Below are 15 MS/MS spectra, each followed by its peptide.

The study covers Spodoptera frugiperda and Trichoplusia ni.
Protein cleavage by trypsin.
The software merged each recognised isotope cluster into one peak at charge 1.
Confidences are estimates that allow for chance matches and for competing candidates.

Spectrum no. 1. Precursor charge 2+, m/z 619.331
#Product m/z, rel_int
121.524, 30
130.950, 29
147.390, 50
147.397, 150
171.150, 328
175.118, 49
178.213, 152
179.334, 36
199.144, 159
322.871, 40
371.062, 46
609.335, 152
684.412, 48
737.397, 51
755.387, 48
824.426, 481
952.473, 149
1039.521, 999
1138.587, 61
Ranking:
1. VVSQSQYSLAR	99%
Mods: none
Matched intensity: 79%
Backbone bonds with an ion: 7 of 10
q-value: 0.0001
Matched peaks:
175.118	y1
609.335	y5
737.397	y6
824.426	y7
952.473	y8
1039.521	y9
1138.587	y10
199.144	b2
171.150	a2

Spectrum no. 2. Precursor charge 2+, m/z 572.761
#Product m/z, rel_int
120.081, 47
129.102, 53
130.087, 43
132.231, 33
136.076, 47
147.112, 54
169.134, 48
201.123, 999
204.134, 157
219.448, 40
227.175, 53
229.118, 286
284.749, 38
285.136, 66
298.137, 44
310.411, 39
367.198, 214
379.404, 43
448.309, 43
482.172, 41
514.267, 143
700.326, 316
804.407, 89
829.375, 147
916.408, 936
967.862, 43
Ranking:
1. DLSEGEFYGK	99%
Mods: none
Matched intensity: 86%
Backbone bonds with an ion: 7 of 9
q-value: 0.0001
Source protein: Decaprenyl-diphosphate synthase subunit 2-like (LOC113504721, A0A7E5WRK8)
Position in protein: 211-220
Taxon: Trichoplusia ni
Matched peaks:
147.112	y1
204.134	y2
367.198	y3
514.267	y4
700.326	y6
829.375	y7
916.408	y8
229.118	b2
129.102	y1-H2O
130.087	y1-NH3
298.137	b3-H2O
201.123	a2
120.081	imm(F)
136.076	imm(Y)

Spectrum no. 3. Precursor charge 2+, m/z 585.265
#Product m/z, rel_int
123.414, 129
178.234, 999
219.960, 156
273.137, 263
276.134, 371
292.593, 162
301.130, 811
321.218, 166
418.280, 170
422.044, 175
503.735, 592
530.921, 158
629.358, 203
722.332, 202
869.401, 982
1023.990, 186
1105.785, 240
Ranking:
1. YHFSSQDGTK	90%
Mods: none
Matched intensity: 48%
Backbone bonds with an ion: 3 of 9
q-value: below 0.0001
Matched peaks:
722.332	y7
869.401	y8
503.735	y9++
301.130	b2
273.137	a2

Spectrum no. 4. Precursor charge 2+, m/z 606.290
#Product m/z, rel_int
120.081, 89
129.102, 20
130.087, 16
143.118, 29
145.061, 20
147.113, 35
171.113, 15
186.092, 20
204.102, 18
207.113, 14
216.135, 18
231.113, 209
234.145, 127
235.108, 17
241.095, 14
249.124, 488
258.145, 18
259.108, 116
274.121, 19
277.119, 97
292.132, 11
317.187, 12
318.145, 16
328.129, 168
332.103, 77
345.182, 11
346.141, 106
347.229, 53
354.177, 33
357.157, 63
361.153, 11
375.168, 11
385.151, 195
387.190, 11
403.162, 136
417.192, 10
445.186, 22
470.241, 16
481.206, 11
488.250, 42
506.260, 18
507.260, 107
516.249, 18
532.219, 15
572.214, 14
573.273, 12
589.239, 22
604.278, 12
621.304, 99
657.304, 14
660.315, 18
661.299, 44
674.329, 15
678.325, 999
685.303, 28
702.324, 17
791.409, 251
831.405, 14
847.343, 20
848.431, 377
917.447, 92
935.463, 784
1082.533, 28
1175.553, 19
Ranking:
1. EFSGLGNC(+57.02)LSK	99%
Mods: carbamidomethylation on C8
Matched intensity: 81%
Backbone bonds with an ion: 10 of 10
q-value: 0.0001
Source protein: ADP/ATP translocase (LOC113492335, A0A7E5VBE7)
Position in protein: 155-165
Taxon: Trichoplusia ni
Matched peaks:
147.113	y1
234.145	y2
347.229	y3
507.260	y4
621.304	y5
678.325	y6
791.409	y7
848.431	y8
935.463	y9
1082.533	y10
277.119	b2
129.102	y1-H2O
130.087	y1-NH3
216.135	y2-H2O
604.278	y5-NH3
660.315	y6-H2O
661.299	y6-NH3
831.405	y8-NH3
917.447	y9-H2O
259.108	b2-H2O
346.141	b3-H2O
403.162	b4-H2O
516.249	b5-H2O
573.273	b6-H2O
847.343	b8-H2O
249.124	a2
143.118	internal-GL-CO
145.061	internal-SG
171.113	internal-GL
207.113	internal-FS-CO
235.108	internal-FS
258.145	internal-SGL
274.121	internal-C(+57.02)L
292.132	internal-FSG
332.103	internal-GNC(+57.02)
361.153	internal-C(+57.02)LS
445.186	internal-LGNC(+57.02)
120.081	imm(F)

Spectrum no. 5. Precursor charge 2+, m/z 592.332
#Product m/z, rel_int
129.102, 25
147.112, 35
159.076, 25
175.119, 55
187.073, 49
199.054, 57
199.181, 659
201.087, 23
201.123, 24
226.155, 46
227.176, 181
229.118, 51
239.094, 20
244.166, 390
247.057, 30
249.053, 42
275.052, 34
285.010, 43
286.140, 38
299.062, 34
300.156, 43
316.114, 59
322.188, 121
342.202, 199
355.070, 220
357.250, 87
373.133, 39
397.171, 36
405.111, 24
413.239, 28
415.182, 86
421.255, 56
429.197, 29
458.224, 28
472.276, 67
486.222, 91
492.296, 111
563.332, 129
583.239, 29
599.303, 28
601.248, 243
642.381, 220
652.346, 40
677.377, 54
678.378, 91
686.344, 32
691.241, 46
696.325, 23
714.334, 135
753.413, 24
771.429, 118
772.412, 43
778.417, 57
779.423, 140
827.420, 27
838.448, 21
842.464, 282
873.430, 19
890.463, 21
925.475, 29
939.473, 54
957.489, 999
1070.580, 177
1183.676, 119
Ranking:
1. LLDAEGIDIPK	99%
Mods: none
Matched intensity: 64%
Backbone bonds with an ion: 10 of 10
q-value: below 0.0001
Matched peaks:
147.112	y1
244.166	y2
357.250	y3
472.276	y4
642.381	y6
771.429	y7
842.464	y8
957.489	y9
1070.580	y10
227.176	b2
342.202	b3
413.239	b4
599.303	b6
827.420	b8
129.102	y1-H2O
226.155	y2-H2O
753.413	y7-H2O
939.473	y9-H2O
199.181	a2
159.076	internal-DA-CO
187.073	internal-DA
201.087	internal-AE
201.123	internal-LD-CO
229.118	internal-LD
286.140	internal-GID
300.156	internal-LDA
316.114	internal-DAE
373.133	internal-DAEG
415.182	internal-EGID
429.197	internal-LDAE

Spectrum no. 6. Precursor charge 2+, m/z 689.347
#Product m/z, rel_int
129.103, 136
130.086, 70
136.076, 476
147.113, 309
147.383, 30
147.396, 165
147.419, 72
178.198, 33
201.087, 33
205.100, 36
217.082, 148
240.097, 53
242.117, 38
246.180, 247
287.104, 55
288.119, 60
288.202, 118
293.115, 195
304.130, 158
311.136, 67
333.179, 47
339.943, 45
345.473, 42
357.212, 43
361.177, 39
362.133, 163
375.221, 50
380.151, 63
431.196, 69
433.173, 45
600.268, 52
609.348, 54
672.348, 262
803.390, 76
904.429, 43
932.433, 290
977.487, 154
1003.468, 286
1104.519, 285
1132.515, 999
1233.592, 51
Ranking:
1. RC(+57.02)EIIMEAEVK	99%
Mods: carbamidomethylation on C2
Matched intensity: 55%
Backbone bonds with an ion: 6 of 10
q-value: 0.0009
Source protein: Serine/threonine-protein phosphatase (LOC113503175, A0A7E5WJ52)
Position in protein: 16-26
Taxon: Trichoplusia ni
Matched peaks:
147.113	y1
246.180	y2
375.221	y3
672.348	b5
803.390	b6
932.433	b7
1003.468	b8
1132.515	b9
129.103	y1-H2O
130.086	y1-NH3
357.212	y3-H2O
1104.519	a9
201.087	internal-EA

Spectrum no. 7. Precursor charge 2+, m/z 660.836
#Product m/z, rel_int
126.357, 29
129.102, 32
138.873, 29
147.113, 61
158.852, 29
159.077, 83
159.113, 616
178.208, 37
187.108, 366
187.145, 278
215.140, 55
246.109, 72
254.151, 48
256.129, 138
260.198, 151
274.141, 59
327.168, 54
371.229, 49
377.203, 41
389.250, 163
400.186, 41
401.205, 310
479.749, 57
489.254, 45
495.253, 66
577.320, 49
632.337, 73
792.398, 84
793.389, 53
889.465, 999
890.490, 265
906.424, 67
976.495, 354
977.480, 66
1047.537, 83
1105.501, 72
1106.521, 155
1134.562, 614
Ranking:
1. SVSASPSQSITEK	99%
Mods: none
Matched intensity: 69%
Backbone bonds with an ion: 7 of 12
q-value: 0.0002
Source protein: Zinc finger protein Dzip1 (LOC113492693, A0A7E5VCR9)
Position in protein: 946-958
Taxon: Trichoplusia ni
Matched peaks:
147.113	y1
377.203	y3
577.320	y5
889.465	y8
976.495	y9
1047.537	y10
1134.562	y11
187.108	b2
274.141	b3
129.102	y1-H2O
479.749	y9-H2O++
256.129	b3-H2O
327.168	b4-H2O
159.113	a2
159.077	internal-SA
187.145	internal-IT-CO
215.140	internal-IT
246.109	internal-SAS
400.186	internal-SPSQ

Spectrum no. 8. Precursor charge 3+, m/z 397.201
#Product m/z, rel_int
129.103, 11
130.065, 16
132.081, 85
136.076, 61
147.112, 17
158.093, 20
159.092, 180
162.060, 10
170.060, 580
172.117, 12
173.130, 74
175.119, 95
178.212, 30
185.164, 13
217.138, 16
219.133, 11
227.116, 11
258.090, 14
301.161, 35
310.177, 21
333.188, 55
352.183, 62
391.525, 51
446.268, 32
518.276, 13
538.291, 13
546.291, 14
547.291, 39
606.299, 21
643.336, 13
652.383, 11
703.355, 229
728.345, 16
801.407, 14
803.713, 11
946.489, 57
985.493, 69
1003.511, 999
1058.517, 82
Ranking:
1. WGSRPC(+57.02)LGTR	99%
Mods: carbamidomethylation on C6
Matched intensity: 62%
Backbone bonds with an ion: 7 of 9
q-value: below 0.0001
Source protein: long-chain-fatty-acid--CoA ligase (LOC113493061, A0A7E5VEC6)
Position in protein: 105-114
Taxon: Trichoplusia ni
Matched peaks:
175.119	y1
333.188	y3
446.268	y4
606.299	y5
703.355	y6
352.183	y6++
946.489	y8
1003.511	y9
158.093	y1-NH3
985.493	y9-H2O
391.525	precursor-NH3+++
258.090	internal-PC(+57.02)
301.161	internal-GSR
159.092	imm(W)

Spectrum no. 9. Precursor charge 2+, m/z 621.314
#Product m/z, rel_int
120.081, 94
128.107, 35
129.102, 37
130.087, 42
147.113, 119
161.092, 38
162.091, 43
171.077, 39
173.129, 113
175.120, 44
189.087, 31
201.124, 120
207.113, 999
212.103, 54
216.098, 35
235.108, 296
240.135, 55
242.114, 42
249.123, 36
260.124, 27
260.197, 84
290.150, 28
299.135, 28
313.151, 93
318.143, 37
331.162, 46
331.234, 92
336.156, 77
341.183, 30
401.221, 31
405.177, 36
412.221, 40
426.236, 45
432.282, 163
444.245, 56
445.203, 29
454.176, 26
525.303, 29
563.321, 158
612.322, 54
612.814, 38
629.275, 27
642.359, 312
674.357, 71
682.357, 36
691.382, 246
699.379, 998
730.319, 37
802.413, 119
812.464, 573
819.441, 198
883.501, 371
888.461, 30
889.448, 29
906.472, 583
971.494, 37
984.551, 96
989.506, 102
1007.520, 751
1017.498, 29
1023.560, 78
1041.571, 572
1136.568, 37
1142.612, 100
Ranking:
1. SFTSQQMTALK	99%
Mods: none
Matched intensity: 51%
Backbone bonds with an ion: 9 of 10
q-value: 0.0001
Source protein: Exosome complex component 10 homolog (LOC113502926, A0A7E5WIJ7)
Position in protein: 450-460
Taxon: Trichoplusia ni
Matched peaks:
147.113	y1
260.197	y2
331.234	y3
432.282	y4
563.321	y5
691.382	y6
819.441	y7
906.472	y8
1007.520	y9
235.108	b2
336.156	b3
129.102	y1-H2O
130.087	y1-NH3
674.357	y6-NH3
802.413	y7-NH3
401.221	y7-H2O++
888.461	y8-H2O
889.448	y8-NH3
989.506	y9-H2O
318.143	b3-H2O
405.177	b4-H2O
207.113	a2
161.092	internal-TS-CO
171.077	internal-TS-H2O
189.087	internal-TS
216.098	internal-SQ
249.123	internal-FT
445.203	internal-TSQQ
120.081	imm(F)

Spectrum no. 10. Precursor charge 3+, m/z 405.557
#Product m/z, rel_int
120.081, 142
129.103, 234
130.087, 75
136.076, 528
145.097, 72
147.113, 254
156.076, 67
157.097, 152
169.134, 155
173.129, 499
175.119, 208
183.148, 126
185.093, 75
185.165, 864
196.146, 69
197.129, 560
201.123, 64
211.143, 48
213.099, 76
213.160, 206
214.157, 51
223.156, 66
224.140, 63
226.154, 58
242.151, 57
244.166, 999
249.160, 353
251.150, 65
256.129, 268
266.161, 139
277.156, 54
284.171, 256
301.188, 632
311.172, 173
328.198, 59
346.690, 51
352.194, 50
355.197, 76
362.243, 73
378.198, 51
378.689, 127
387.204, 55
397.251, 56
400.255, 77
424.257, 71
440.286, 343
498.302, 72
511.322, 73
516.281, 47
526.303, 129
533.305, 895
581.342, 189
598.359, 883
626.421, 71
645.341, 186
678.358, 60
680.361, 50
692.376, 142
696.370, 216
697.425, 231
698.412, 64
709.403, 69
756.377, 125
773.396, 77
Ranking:
1. QLSLQM(+15.99)TLHK	99%
Mods: oxidation on M6
Matched intensity: 24%
Backbone bonds with an ion: 7 of 9
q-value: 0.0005
Matched peaks:
147.113	y1
284.171	y2
397.251	y3
498.302	y4
645.341	y5
773.396	y6
387.204	y6++
242.151	b2
129.103	y1-H2O
130.087	y1-NH3
266.161	y2-H2O
581.342	y5-CH4SO
709.403	y6-CH4SO
756.377	y6-NH3
378.198	y6-H2O++
378.689	y6-NH3++
224.140	b2-H2O
311.172	b3-H2O
424.257	b4-H2O
214.157	a2
301.188	a3

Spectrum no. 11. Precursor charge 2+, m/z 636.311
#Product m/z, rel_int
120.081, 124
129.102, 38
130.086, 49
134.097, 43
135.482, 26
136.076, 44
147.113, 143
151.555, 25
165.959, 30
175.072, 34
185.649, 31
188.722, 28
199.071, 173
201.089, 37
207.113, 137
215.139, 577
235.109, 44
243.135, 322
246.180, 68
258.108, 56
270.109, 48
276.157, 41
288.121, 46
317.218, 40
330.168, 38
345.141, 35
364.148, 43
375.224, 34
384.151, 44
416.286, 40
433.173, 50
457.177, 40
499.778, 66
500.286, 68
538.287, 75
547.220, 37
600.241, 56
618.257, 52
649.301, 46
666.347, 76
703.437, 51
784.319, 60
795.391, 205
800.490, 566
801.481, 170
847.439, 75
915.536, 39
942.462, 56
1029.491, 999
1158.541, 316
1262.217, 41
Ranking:
1. LESFEQYEVK	99%
Mods: none
Matched intensity: 62%
Backbone bonds with an ion: 9 of 9
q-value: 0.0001
Source protein: BRCA1-associated RING domain protein 1-like (LOC113492382, A0A7E5VBK3)
Position in protein: 371-380
Taxon: Trichoplusia ni
Matched peaks:
147.113	y1
246.180	y2
375.224	y3
538.287	y4
666.347	y5
795.391	y6
942.462	y7
1029.491	y8
1158.541	y9
243.135	b2
330.168	b3
129.102	y1-H2O
130.086	y1-NH3
215.139	a2
207.113	internal-SF-CO
235.109	internal-SF
258.108	internal-EQ
364.148	internal-ESF
120.081	imm(F)
136.076	imm(Y)

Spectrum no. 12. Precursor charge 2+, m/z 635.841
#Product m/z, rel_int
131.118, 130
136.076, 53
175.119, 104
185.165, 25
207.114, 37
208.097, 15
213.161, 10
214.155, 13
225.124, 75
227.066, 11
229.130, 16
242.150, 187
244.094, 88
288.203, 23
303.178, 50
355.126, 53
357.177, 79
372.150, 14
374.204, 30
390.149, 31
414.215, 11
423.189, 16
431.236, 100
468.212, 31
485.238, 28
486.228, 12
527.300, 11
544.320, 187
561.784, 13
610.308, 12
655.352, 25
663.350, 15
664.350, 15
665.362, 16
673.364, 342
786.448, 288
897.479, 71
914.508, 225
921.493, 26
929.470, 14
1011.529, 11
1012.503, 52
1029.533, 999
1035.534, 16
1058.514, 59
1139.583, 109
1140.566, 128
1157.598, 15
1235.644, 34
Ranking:
1. LQNELGDPKTR	99%
Mods: none
Matched intensity: 67%
Backbone bonds with an ion: 5 of 10
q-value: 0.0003
Matched peaks:
175.119	y1
673.364	y6
786.448	y7
1029.533	y9
1157.598	y10
242.150	b2
485.238	b4
897.479	y8-H2O
1011.529	y9-H2O
1012.503	y9-NH3
1139.583	y10-H2O
1140.566	y10-NH3
225.124	b2-NH3
468.212	b4-NH3
214.155	a2
244.094	internal-NE
357.177	internal-NEL
372.150	internal-QNE

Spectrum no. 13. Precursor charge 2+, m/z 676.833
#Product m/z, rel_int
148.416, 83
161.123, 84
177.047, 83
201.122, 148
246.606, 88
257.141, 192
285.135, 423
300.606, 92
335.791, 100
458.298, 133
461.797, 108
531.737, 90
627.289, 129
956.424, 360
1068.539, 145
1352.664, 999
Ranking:
1. HFQDVEEAHLK	90%
Mods: none
Matched intensity: 69%
Backbone bonds with an ion: 3 of 10
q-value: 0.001
Matched peaks:
1068.539	y9
285.135	b2
627.289	b5
956.424	b8
257.141	a2
1352.664	precursor

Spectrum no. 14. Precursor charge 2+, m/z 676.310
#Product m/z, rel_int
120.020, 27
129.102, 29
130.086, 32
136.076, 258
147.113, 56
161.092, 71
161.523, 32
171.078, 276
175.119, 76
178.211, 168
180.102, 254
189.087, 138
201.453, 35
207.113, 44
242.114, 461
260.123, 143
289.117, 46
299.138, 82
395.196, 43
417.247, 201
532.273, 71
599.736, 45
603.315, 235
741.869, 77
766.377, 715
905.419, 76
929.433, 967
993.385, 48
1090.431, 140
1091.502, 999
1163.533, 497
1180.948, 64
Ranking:
1. STAYYYADLER	99%
Mods: none
Matched intensity: 64%
Backbone bonds with an ion: 8 of 10
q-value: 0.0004
Matched peaks:
175.119	y1
417.247	y3
532.273	y4
603.315	y5
766.377	y6
929.433	y7
1163.533	y9
189.087	b2
260.123	b3
171.078	b2-H2O
242.114	b3-H2O
161.092	a2
136.076	imm(Y)

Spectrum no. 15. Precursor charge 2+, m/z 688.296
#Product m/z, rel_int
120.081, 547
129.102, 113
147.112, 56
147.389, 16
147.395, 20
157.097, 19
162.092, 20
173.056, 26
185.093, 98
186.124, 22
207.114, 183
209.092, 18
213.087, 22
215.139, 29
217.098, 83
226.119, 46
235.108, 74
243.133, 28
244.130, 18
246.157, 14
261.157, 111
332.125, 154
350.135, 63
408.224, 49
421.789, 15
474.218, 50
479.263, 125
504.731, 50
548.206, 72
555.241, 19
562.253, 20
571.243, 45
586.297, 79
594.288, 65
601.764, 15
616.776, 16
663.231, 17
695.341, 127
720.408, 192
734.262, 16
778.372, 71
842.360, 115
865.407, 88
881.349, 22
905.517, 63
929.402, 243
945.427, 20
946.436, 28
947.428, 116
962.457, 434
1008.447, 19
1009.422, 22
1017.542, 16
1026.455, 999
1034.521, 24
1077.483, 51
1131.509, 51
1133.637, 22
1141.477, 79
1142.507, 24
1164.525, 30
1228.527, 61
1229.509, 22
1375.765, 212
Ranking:
1. FSDPSM(+15.99)TDAFNK	99%
Mods: oxidation on M6
Matched intensity: 76%
Backbone bonds with an ion: 11 of 11
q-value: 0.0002
Source protein: Uncharacterized protein LOC113502771 (LOC113502771, A0A7E5WHU1)
Position in protein: 323-334
Taxon: Trichoplusia ni
Matched peaks:
147.112	y1
261.157	y2
408.224	y3
479.263	y4
594.288	y5
695.341	y6
842.360	y7
929.402	y8
1026.455	y9
1141.477	y10
571.243	y10++
1228.527	y11
235.108	b2
350.135	b3
129.102	y1-H2O
244.130	y2-NH3
778.372	y7-CH4SO
865.407	y8-CH4SO
962.457	y9-CH4SO
1008.447	y9-H2O
1009.422	y9-NH3
504.731	y9-H2O++
1077.483	y10-CH4SO
217.098	b2-H2O
332.125	b3-H2O
207.114	a2
157.097	internal-PS-CO
185.093	internal-PS
213.087	internal-DP
548.206	internal-PSM(+15.99)TD
120.081	imm(F)